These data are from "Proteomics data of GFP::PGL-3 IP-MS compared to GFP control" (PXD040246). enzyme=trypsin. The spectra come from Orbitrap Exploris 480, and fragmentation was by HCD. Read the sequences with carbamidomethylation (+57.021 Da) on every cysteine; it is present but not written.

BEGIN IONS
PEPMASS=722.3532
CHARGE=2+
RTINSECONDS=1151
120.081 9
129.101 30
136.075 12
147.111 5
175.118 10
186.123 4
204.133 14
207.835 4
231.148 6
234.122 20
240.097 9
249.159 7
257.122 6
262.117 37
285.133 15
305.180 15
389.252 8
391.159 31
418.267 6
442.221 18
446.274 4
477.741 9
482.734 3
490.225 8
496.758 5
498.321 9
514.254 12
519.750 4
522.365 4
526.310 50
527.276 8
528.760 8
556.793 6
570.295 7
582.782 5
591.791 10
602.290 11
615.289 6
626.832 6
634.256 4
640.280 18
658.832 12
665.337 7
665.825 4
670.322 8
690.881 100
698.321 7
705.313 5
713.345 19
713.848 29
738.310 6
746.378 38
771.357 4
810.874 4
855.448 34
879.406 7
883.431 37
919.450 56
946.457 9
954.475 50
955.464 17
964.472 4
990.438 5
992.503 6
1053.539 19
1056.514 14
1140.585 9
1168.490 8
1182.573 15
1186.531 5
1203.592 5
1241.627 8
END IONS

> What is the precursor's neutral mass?
1442.692 Da, where the mass equals 2 times (m/z − 1.00728).

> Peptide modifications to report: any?
The answer is no.

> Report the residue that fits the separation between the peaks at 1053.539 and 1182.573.
A gap of 129.034 fits glutamate (E), residue mass 129.043.

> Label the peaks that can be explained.
mz,ion
175.118,y1 +R
446.274,y4 +ATV
746.378,y7 +GNE
883.431,y8 +H
442.221,y8^2+
954.475,y9 +A
477.741,y9^2+
1053.539,y10 +V
527.276,y10^2+
1182.573,y11 +E
591.791,y11^2+
665.337,y12^2+ +F
262.117,b2 +NF
391.159,b3 +E
490.225,b4 +V
698.321,b6 +AH
582.782,y11-H2O^2+
738.310,b7-NH3
234.122,a2
713.345,prec-H2O^2+
713.848,prec-NH3^2+
120.081,F immonium

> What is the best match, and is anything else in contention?
NFEVAHGNEATVR
Chance of being right: 0.99

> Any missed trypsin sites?
None present.

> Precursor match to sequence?
That is an error of +1.1 ppm, since the calculated m/z is 722.3524.

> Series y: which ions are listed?
y1, y4, y7, y8, y9, y10, y11 and y12.